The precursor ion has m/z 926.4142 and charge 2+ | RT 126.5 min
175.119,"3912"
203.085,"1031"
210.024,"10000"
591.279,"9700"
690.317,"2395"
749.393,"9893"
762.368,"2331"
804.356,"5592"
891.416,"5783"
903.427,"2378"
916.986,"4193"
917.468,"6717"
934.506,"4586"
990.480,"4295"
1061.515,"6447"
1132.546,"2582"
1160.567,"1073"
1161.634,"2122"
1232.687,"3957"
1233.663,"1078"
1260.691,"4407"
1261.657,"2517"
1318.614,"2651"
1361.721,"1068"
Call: AMMAEGEAAVADADGSSLR
How sure: good
Next best: none close
Modified residues: none | Bonds covered: 7 of 18 | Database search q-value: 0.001 | Protein: Acetyl-coenzyme A synthetase (acs, A0A7W2L3L7) | Location: 363-381 | Protein's organism: Pseudomonas putida | Order not shown by the fragments: A1-M2, M3-E5, G6-E7, A11-L18
Annotated peaks: 175.12 -> y1+, 891.42 -> y9+, 990.48 -> y10+, 1061.52 -> y11+, 1132.55 -> y12+, 1318.61 -> y14+, 203.09 -> b2+

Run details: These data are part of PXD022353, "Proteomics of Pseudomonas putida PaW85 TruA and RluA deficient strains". The sample material stems from Pseudomonas putida KT2440. Experimental condition: strain: PaW85 (KT2440 isogenic); material: whole cells; genotype: truA deletion; medium: M9 glucose + casamino acids; time: mid-log phase. The proteins underwent trypsin digestion. These spectra were measured on LTQ Orbitrap XL.